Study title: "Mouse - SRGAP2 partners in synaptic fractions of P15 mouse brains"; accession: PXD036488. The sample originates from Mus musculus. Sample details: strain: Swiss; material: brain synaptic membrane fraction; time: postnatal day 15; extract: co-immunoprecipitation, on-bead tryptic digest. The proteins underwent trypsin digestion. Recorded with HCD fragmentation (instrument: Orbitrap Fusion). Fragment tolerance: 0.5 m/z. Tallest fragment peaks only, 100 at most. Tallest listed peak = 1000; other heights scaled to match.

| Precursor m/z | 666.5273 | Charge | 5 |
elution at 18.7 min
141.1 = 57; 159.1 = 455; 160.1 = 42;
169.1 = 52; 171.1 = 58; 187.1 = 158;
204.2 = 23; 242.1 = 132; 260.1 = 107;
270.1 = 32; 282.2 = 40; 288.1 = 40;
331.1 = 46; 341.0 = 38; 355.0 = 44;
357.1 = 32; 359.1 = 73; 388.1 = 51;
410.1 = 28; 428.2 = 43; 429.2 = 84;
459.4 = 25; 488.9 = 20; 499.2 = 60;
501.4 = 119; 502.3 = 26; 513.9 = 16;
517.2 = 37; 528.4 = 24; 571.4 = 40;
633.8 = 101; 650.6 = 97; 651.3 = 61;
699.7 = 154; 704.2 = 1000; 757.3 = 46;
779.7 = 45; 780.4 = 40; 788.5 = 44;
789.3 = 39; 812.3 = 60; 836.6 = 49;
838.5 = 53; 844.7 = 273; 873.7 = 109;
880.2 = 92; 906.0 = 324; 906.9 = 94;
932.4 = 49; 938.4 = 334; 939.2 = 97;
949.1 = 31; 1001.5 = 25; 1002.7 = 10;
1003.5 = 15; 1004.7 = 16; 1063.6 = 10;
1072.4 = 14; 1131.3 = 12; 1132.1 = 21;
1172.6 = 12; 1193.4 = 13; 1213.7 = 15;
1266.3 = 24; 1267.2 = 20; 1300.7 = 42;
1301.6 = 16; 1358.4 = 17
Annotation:
  204.2 y2
  388.1 y4
  459.4 y5
  1001.5 y10
  501.4 y10++
  1300.7 y13
  836.6 y16++
  880.2 y17++
  788.5 y22+++
  1266.3 y24++
  844.7 y24+++
  873.7 y25+++
  906.0 y26+++
  938.4 y27+++
  187.1 b2
  288.1 b3
  517.2 b6
  528.4 y6-H2O
  169.1 b2-H2O
  270.1 b3-H2O
  357.1 b4-H2O
  428.2 b5-H2O
  429.2 b5-NH3
  499.2 b6-H2O
  159.1 a2
  260.1 a3
  1002.7 y10 M+1
  1301.6 y13 M+1
Match: SVTSAAPPSPATTHQHSLEEPSN[Deamidated]GIRESAPSGK
Reliability: fairly high, 95%
Runners-up: none close
Elemental formula: C139H222N42O53; Share of listed intensity explained: 49%; Bond coverage: 14 of 32; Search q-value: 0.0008; Residues whose order the peaks leave open: S1-V2, S4-A6, P10-A11, T12-H16, L18-E20, P21-N23, G24-S28, P30-S31, G32-K33